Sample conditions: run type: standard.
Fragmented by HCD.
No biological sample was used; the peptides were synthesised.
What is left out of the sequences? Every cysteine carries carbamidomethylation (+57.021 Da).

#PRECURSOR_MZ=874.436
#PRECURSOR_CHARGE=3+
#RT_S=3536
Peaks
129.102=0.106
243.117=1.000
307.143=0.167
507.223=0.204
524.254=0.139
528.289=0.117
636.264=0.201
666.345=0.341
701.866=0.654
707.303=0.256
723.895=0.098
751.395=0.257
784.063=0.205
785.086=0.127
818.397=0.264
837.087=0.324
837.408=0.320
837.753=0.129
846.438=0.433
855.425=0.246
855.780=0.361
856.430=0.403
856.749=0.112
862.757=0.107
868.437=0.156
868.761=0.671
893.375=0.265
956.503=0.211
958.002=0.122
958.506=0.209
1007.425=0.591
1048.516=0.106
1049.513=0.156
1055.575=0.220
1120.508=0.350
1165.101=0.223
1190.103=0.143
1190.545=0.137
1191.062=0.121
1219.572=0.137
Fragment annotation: 307.143 -> y2, 507.223 -> y4, 636.264 -> y5, 707.303 -> y6, 893.375 -> y7, 1007.425 -> y8, 1120.508 -> y9, 1219.572 -> y10, 956.503 -> b9, 1055.575 -> b10, 528.289 -> b10^2, 666.345 -> b12^2, 701.866 -> b13^2, 751.395 -> b14^2, 958.002 -> b17^2, 129.102 -> y1-H2O, 868.437 -> prec-H2O^3, 868.761 -> prec-NH3^3, 958.506 -> b17^2 13C
Likeliest peptide: EALNTKEAVVFEAVLNWAEAECK
Probability correct: 99%
PTMs: only the fixed ones
Backbone bonds with an ion: 11 of 22
Neutral mass: 2620.286 Da